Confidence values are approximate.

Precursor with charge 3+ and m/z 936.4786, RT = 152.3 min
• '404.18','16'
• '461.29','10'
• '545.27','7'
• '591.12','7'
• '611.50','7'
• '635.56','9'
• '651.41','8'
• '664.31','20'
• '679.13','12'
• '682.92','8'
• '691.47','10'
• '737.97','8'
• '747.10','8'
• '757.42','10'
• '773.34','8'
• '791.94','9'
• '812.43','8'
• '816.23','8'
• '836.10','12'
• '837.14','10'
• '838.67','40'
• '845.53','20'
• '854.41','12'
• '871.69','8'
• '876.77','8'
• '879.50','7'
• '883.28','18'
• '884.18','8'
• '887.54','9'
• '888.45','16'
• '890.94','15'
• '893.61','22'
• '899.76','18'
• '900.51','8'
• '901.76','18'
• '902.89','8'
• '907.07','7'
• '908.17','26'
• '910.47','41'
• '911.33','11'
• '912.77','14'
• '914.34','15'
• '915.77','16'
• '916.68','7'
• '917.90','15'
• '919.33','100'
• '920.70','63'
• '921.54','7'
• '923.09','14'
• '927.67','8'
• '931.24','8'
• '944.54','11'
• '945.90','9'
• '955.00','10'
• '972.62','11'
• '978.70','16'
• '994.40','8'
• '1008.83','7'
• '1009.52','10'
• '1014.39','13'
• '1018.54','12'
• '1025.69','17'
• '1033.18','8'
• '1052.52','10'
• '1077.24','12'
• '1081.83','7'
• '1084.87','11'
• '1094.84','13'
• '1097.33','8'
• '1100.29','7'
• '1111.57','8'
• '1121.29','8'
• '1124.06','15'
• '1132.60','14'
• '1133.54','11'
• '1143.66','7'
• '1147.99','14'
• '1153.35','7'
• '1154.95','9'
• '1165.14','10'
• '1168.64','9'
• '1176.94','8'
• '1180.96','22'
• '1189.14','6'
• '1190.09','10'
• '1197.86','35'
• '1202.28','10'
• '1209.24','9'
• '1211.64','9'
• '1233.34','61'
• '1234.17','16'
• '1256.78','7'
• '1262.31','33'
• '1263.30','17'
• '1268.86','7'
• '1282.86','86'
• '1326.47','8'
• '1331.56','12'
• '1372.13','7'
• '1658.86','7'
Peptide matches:
1. (cam)-VQYTAYEEGVHLVEVLYDEVAVPK: 0.65
2. VQYTAYEEGVH(cam)LVEVLYDEVAVPK: 0.10
3. VQYTAYEEGVHLVE(cam)VLYDEVAVPK: 0.05
Ions assigned, assuming the first: 757.42 is y7, 838.67 is b14++, 920.70 is y8, 921.54 is y8 isotope, 944.54 is b16++, 1094.84 is y19++, 1121.29 is y20-H2O++, 1132.60 is y10, 1133.54 is y10 isotope, 1147.99 is b19++, 1180.96 is y21++, 1197.86 is b20++, 1233.34 is b21++, 1262.31 is y22++, 1282.86 is b22++, 1326.47 is y23++, 1331.56 is b23++, 1658.86 is b14-NH3

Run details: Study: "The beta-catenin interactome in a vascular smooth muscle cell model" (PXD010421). The biological source of the sample is Rattus norvegicus. Sample details: strain: A10 (ATCC CRL-1476); material: aortic vascular smooth muscle cells; medium: high glucose DMEM with 10% fetal bovine serum; treatment: rabbit serum control pull-down; extract: immunoprecipitate eluate. The digesting enzyme was trypsin. Fragmentation: CID; instrument: LTQ Orbitrap Elite. Fragments were measured at unit resolution, so match them within 0.5 m/z.